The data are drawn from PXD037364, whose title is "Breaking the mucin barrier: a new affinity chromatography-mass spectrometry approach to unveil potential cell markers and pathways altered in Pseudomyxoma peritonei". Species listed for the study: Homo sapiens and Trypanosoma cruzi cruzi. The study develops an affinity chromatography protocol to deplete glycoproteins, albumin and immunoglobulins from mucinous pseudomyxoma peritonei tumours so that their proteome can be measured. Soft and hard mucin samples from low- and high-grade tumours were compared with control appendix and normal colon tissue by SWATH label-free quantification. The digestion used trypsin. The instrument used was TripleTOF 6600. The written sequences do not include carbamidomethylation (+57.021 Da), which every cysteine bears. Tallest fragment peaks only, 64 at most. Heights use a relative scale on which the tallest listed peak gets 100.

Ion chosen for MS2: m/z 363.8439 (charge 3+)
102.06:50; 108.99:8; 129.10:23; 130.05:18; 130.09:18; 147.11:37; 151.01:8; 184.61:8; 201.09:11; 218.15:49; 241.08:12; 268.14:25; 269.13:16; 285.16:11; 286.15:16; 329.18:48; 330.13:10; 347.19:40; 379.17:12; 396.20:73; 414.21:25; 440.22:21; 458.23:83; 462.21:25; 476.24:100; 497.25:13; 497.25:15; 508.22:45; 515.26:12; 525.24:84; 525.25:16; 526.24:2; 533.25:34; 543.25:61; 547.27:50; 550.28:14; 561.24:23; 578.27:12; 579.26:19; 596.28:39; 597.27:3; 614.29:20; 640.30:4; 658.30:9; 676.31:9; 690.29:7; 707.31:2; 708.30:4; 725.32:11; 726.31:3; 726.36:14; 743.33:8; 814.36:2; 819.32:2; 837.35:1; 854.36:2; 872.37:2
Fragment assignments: {"y1": 147.11, "y2": 218.15, "y3": 347.19, "y4": 476.24, "y5": 547.27, "y6": 676.31, "b2": 286.15, "b3": 414.21, "b4": 543.25, "b5": 614.29, "b6": 743.33, "b7": 872.37, "y1-H2O": 129.10, "y3-H2O": 329.18, "y4-H2O": 458.23, "y6-H2O": 658.30, "b2-H2O": 268.14, "b2-NH3": 269.13, "b3-H2O": 396.20, "b4-H2O": 525.24, "b5-H2O": 596.28, "b6-H2O": 725.32, "b6-NH3": 726.31, "b7-H2O": 854.36, "a1": 102.06, "a4": 515.26, "internal EA": 201.09}
ID: ERQEAEEAK
Confidence: high
PTMs: none
Calculated mass: 1088.5098 Da
Precursor mass error: +0.0 ppm
Intensity explained: 70%
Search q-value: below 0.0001
Protein match: Moesin (MSN, P26038)
Taxon: Homo sapiens
Measured neutral mass: 1088.510 Da